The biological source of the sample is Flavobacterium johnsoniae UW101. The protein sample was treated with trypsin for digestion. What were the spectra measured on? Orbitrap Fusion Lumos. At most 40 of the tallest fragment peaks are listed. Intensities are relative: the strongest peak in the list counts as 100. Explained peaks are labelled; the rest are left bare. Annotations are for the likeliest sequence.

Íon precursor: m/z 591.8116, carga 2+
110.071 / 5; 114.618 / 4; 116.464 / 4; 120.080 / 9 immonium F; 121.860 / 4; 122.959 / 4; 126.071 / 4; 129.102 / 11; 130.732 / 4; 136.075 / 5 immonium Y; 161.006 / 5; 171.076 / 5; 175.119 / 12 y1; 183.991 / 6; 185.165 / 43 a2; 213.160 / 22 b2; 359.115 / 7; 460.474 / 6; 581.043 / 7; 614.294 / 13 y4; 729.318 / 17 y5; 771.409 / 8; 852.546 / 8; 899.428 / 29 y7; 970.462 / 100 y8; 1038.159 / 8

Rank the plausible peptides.
#1 LVAGLDYFER | 99%